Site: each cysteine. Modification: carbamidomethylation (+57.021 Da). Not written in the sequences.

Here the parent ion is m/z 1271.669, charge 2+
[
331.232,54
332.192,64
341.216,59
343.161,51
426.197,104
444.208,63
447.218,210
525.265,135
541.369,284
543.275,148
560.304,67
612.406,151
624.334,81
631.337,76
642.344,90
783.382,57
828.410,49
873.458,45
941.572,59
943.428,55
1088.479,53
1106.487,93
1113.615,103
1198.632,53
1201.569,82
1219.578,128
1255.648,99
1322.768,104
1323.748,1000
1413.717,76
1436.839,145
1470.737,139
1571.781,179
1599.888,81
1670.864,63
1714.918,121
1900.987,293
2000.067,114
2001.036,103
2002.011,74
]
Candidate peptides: {"SLGGEVVGEDYLPLGN[Deamidated]TEVAPIIAK": "95%"}
Intensity explained: 71%
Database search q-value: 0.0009
Residues the ladder does not order: S1-E5, G8-E9, P13-L14, G15-N16, T17-V19, P21-I22, I23-K25
Fragment ions:
y13 1323.75
y18 1900.99
y5 541.37
y6 612.41
b6 543.28
y14 1436.84
b6-H2O 525.27
b12 1219.58
y16 1714.92
y19 2000.07
b5-H2O 426.20
y11 1113.62
b11 1106.49
b7 642.34
b12-H2O 1201.57
b7-H2O 624.33
y15 1599.89
b5 444.21
y9 941.57
b10 943.43
y3 331.23
b11-H2O 1088.48
GGEV internal 343.16
b9 828.41

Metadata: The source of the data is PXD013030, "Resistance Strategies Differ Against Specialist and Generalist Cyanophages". The study examines how naturally resistant marine Synechococcus cyanobacteria resist infection by specialist and generalist cyanophages, and whether resistance acts outside the cell (blocking entry) or inside it (arrest during infection). Proteomics was run on cyanobacterial cultures infected with cyanophages, plus an uninfected culture. Recorded for this sample: organism: Synechococcus; treatment: cyanophage infection. Digestion was done with trypsin. Tandem mass spectra were obtained on Q Exactive by means of HCD fragmentation.